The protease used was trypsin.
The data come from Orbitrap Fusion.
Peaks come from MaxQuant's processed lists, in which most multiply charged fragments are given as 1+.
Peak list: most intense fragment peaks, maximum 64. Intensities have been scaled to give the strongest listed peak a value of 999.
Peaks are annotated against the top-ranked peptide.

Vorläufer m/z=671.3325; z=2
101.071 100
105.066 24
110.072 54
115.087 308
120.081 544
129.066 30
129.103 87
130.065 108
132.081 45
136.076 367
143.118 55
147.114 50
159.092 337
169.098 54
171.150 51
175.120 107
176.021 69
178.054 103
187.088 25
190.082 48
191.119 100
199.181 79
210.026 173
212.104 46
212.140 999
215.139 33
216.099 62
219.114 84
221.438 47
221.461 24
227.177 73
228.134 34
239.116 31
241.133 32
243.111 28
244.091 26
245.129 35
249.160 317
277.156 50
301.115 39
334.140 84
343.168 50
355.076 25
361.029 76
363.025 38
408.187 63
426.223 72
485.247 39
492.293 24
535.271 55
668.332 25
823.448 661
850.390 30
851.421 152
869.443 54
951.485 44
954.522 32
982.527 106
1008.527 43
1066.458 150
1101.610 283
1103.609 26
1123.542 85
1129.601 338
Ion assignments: 101.071 is immonium Q; 120.081 is immonium F; 136.076 is immonium Y; 175.120 is y1; 191.119 is a2; 219.114 is b2; 244.091 is int. ADG; 301.115 is int. DGQ; 334.140 is b3; 492.293 is y4; 823.448 is y7; 1008.527 is y9; 1123.542 is y10
Proposed sequence: FADGQPAYGIFR
Match confidence: 90%
Monoisotopic mass: 1340.6513 Da
Error: -0.7 ppm
Backbone bonds with an ion: 5 of 11
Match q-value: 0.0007
Order not fixed by the main ion series: F1-A2, G4-Q5, P6-Y8, G9-F11